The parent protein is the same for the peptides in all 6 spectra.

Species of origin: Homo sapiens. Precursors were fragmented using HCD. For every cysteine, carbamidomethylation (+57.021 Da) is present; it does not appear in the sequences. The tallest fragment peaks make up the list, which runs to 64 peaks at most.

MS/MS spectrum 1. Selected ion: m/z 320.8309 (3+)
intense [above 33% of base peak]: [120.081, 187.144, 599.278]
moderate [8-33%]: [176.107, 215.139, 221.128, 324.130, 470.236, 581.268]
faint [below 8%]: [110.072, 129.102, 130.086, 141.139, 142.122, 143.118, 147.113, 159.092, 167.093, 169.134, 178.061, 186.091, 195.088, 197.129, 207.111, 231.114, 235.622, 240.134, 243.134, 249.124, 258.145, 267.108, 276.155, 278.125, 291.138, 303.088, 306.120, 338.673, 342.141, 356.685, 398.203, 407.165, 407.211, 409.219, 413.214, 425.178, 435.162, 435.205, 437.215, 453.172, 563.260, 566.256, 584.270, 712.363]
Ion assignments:
mz,ion
120.08,imm. F
187.14,int. TL-CO
599.28,y5
470.24,y4
215.14,int. TL
581.27,y5-H2O
324.13,int. EGH
221.13,a2
197.13,int. TL-H2O
453.17,int. EGHE
356.69,y6(2+)
306.12,int. EGH-H2O
110.07,imm. H
413.21,y3
195.09,int. GH
291.14,y5-H2O(2+)
276.16,y2
712.36,y6
258.15,y2-H2O
243.13,int. LE
129.10,y1-H2O
267.11,int. HE
249.12,b2
130.09,y1-NH3
147.11,y1
235.62,y4(2+)
407.21,y7(2+)
398.20,y7-H2O(2+)
231.11,b2-H2O
207.11,y3(2+)
437.22,int. LEGH
167.09,int. GH-CO
Possible identities:
1) FTLEGHEK, probability 99%

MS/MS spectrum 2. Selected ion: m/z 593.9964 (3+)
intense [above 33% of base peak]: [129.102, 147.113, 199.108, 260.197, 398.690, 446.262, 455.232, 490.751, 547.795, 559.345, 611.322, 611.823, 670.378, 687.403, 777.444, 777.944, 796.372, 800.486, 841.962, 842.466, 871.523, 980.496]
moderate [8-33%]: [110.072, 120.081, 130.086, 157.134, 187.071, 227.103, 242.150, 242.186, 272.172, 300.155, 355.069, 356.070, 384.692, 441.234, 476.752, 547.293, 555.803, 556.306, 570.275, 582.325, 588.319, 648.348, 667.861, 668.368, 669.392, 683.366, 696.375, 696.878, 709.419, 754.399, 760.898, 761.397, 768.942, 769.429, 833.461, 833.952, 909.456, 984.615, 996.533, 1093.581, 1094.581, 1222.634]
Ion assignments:
mz,ion
777.94,y13(2+) iso1
490.75,b8(2+)
455.23,b7(2+)
398.69,b6(2+)
260.20,y2
559.35,y5
842.47,y14(2+) iso1
777.44,y13(2+)
446.26,y4
611.82,b10(2+) iso1
199.11,a2
611.32,b10(2+)
800.49,y7
687.40,y6
980.50,b8
147.11,y1
670.38,y6-NH3
129.10,y1-H2O
796.37,b6
871.52,y8
841.96,y14(2+)
547.80,b9(2+) iso1
227.10,b2
547.29,b9(2+)
130.09,y1-NH3
1094.58,b9 iso1
441.23,int. HRF
300.16,int. LGE
1093.58,b9
909.46,b7
242.15,int. LQ
187.07,int. GE
761.40,b13(2+) iso1
570.28,int. EHRF
760.90,b13(2+)
669.39,y6-H2O
110.07,imm. H
242.19,y2-H2O
668.37,b11(2+) iso1
984.62,y9
696.38,b12(2+)
667.86,b11(2+)
588.32,precursor-NH3(3+)
120.08,imm. F
Possible identities:
1) PEHRFELALQLGELK, probability 99%

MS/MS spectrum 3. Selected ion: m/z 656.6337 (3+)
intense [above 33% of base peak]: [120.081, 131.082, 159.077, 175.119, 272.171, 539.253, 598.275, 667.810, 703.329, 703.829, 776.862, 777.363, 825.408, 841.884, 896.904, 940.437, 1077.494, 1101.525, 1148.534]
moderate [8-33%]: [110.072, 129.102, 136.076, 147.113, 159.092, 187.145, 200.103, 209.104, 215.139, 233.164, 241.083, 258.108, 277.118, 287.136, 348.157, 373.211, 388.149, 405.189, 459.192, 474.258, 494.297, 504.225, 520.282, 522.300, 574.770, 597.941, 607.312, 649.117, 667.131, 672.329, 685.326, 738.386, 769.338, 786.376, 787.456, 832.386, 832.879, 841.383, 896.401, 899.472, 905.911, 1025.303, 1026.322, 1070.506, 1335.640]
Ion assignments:
mz,ion
131.08,a2
777.36,y13(2+) iso1
940.44,y8
120.08,imm. F
539.25,y9(2+)
841.88,y14(2+) iso1
1077.49,y9
703.83,y12(2+) iso1
159.08,b2
175.12,y1
825.41,y7
896.90,y15-NH3(2+)
703.33,y12(2+)
1148.53,y10
667.81,y11(2+)
776.86,y13(2+)
841.38,y14(2+)
574.77,y10(2+)
110.07,imm. H
136.08,imm. Y
832.88,y14-NH3(2+)
159.09,imm. W
522.30,y4
200.10,int. AQ
277.12,int. EF
896.40,y15-H2O(2+)
832.39,y14-H2O(2+)
348.16,int. EFA
258.11,int. QE
287.14,b3
738.39,y6
209.10,int. AH
Possible identities:
1) SAQEFAWAHDSSEYAIR, probability 99%

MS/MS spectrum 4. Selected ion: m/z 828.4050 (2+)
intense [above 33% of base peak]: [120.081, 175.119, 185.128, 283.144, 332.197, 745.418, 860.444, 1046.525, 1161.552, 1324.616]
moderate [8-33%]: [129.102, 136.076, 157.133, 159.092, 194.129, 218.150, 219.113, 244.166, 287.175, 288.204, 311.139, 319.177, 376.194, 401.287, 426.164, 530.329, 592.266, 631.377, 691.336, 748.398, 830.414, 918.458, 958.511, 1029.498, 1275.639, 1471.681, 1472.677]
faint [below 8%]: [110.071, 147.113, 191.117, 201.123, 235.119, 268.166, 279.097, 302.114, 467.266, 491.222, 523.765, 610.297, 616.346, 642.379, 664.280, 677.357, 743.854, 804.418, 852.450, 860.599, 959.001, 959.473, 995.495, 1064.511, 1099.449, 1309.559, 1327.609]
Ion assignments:
mz,ion
120.08,imm. F
1161.55,y9
1046.53,y8
860.44,y7
185.13,b2
1324.62,y10
283.14,int. FY-CO
745.42,y6
332.20,b3
175.12,y1
136.08,imm. Y
426.16,int. FYD
157.13,a2
1472.68,y11 iso1
311.14,int. FY
401.29,y3
288.20,y2
1471.68,y11
631.38,y5
219.11,int. AF
1029.50,y8-NH3
530.33,y4
159.09,imm. W
191.12,int. AF-CO
302.11,int. DW
279.10,int. YD
523.77,y8(2+)
Possible identities:
1) LAFYDWDNTELIR, probability 99%

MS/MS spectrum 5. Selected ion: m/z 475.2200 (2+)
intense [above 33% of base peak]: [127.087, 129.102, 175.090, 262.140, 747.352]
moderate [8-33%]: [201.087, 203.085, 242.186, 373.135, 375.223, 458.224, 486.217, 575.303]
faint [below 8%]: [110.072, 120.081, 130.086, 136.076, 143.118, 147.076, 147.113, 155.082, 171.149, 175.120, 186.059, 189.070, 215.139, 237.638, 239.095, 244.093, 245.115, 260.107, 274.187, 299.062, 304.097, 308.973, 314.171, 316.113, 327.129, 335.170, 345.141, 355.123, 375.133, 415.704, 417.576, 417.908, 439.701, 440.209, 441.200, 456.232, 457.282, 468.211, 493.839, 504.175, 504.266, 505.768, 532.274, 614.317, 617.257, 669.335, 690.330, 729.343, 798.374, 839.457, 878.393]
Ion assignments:
mz,ion
747.35,y7
175.09,a2
262.14,y2
373.14,int. GDAE
203.09,b2
375.22,y3
575.30,y5
242.19,int. IK
201.09,int. AE
244.09,int. GDA
878.39,y8
690.33,y6
245.12,y2-NH3
316.11,int. DAE
314.17,int. AEI
504.27,y4
729.34,y7-H2O
375.13,b4
304.10,int. MGD
798.37,b8-H2O
260.11,b3
439.70,y8(2+)
189.07,int. MG
Possible identities:
1) AMGDAEIKD, probability 99%

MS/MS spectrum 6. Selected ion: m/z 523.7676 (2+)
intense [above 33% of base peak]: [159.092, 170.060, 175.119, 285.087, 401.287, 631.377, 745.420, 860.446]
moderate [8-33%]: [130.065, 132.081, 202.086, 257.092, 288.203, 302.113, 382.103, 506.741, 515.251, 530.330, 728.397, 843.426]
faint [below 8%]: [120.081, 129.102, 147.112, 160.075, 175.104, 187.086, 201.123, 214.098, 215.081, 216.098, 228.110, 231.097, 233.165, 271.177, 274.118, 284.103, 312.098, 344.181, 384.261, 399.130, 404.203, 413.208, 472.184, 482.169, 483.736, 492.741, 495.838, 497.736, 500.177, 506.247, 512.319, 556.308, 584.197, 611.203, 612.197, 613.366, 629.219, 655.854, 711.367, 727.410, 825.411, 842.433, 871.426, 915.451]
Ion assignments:
mz,ion
159.09,imm. W
860.45,y7
745.42,y6
175.12,y1
401.29,y3
631.38,y5
530.33,y4
288.20,y2
728.40,y6-NH3
515.25,precursor-NH3(2+)
302.11,b2
843.43,y7-NH3
842.43,y7-H2O
399.13,b3-NH3
512.32,y4-H2O
629.22,b5-NH3
274.12,a2
271.18,y2-NH3
727.41,y6-H2O
216.10,int. NT
613.37,y5-H2O
231.10,int. TE
284.10,b2-H2O
500.18,b4-NH3
384.26,y3-NH3
344.18,int. TEL
Possible identities:
1) WDNTELIR, probability 99%

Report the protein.
Coatomer subunit beta' (COPB2, P35606).

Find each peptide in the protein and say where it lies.
FTLEGHEK (179-186), AMGDAEIKD (329-337), SAQEFAWAHDSSEYAIR (390-406), LAFYDWDNTELIR (447-459), WDNTELIR (452-459), PEHRFELALQLGELK (641-655).

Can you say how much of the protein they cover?
They account for 62 of the protein's 906 residues (7%).